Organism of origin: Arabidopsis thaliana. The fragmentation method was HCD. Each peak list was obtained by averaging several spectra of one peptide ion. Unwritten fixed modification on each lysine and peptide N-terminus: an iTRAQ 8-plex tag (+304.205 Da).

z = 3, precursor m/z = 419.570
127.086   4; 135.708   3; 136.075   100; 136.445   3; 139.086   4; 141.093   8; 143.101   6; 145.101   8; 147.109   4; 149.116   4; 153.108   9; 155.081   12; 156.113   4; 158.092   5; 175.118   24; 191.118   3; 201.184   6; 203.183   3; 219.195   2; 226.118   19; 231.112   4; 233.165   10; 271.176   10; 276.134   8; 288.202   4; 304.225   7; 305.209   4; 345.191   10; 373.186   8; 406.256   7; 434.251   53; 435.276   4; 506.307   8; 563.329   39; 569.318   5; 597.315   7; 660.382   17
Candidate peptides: {"EYPGAFIR": 0.99}
Modified residues: only the fixed ones
Formula: C52[13C]7H89N14[15N]O15
Share of listed intensity explained: 77%
Bond coverage: 6 of 7
Residues the ladder does not order: A5-F6
Peak annotations: 127.086 (PG-CO internal) | 136.075 (immonium Y) | 155.081 (PG internal) | 158.092 (y1-NH3) | 175.118 (y1) | 226.118 (PGA internal) | 271.176 (y2-NH3) | 276.134 (GAF internal) | 288.202 (y2) | 305.209 (intact tag) | 373.186 (PGAF internal) | 406.256 (a1) | 434.251 (b1) | 506.307 (y4) | 563.329 (y5) | 569.318 (a2) | 597.315 (b2) | 660.382 (y6)